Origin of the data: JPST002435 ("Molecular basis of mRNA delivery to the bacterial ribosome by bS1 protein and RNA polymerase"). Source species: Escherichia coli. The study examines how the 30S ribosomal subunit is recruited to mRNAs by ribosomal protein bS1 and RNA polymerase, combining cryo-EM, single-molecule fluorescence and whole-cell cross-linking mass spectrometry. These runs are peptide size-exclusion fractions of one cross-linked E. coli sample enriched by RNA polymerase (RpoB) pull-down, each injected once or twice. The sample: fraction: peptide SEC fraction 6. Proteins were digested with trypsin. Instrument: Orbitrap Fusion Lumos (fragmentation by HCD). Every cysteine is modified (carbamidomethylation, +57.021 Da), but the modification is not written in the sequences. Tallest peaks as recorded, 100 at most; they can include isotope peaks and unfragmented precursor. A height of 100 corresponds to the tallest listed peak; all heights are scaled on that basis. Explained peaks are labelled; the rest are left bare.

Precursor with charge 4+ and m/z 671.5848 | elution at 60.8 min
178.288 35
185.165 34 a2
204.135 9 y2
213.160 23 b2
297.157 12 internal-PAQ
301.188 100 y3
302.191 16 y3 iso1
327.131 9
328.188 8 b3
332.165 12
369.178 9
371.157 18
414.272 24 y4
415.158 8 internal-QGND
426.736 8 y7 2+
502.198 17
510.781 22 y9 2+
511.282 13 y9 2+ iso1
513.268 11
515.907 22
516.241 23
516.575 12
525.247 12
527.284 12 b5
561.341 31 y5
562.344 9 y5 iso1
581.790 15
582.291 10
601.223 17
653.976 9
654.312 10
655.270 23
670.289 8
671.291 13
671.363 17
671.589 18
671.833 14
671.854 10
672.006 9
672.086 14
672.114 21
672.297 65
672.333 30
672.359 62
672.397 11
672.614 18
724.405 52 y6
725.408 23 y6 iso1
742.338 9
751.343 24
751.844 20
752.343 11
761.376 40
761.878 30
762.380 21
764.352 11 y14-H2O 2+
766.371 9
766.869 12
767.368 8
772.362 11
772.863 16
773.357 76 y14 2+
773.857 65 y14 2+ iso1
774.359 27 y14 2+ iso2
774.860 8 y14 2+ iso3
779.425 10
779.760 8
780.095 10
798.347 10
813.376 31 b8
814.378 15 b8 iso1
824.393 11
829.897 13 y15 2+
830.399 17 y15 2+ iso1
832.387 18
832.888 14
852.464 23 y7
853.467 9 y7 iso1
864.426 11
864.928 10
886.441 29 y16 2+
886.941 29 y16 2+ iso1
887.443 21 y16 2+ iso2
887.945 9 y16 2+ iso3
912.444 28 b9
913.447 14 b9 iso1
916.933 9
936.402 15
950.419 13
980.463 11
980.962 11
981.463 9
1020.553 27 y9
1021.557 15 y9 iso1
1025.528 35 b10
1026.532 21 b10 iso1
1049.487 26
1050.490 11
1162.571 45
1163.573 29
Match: IVDAQGNDVLIPGTDMPAQYFLPGK, carrying an aluminium ion in place of three protons (+23.958 Da) at an undetermined site
Assignment confidence: fairly high
Lower-ranked matches: n/a
Protein: DNA-directed RNA polymerase subunit beta' (rpoC, P0A8T8); Protein's organism: Escherichia coli; Neutral mass: 2682.310 Da